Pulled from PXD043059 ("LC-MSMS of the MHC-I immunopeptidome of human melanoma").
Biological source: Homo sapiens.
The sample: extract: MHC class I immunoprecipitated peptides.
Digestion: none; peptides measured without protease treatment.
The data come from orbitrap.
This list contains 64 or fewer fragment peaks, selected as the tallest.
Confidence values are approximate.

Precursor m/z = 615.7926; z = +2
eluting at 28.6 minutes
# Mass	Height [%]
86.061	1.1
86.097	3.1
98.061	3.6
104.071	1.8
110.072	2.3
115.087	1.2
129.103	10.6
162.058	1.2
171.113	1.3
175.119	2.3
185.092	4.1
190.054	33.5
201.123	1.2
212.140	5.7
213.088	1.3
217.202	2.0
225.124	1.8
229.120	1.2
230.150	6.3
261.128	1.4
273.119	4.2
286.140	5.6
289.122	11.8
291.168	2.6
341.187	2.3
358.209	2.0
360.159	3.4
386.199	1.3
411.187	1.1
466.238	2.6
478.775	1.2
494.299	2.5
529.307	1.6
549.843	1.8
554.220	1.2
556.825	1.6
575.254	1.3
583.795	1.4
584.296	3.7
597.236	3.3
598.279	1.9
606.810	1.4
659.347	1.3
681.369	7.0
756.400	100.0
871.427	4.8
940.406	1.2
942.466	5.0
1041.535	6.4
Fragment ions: 291.168 [y3+ +SKG] | 659.347 [y6+ +PRD] | 756.400 [y7+ +P] | 871.427 [y8+ +D] | 942.466 [y9+ +A] | 1041.535 [y10+ +V] | 190.054 [b1+ +(+42.01)-M(+15.99)] | 289.122 [b2+ +V] | 360.159 [b3+ +A] | 225.124 [b2-CH4SO+] | 411.187 [b4-CH4SO+] | 162.058 [a1+] | 261.128 [a2+] | 583.795 [precursor-CH4SO++] | 171.113 [VA internal] | 185.092 [DP-CO internal] | 213.088 [DP internal] | 286.140 [VAD internal] | 466.238 [DPPR internal] | 681.369 [PPRDSK internal]
Shortlist: {"(+42.01)-M(+15.99)VADPPRDSKG": "very high, 99%"}
Modified residues: acetylation on the N-terminus and oxidation on M1
Elemental formula: C50H83N15O19S
Calculated mass: 1229.5710 Da
Backbone bonds with an ion: 6 of 10
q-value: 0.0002
Protein's organism: Homo sapiens
Observed mass: 1229.571 Da
Order taken from the database: P6-D8, S9-G11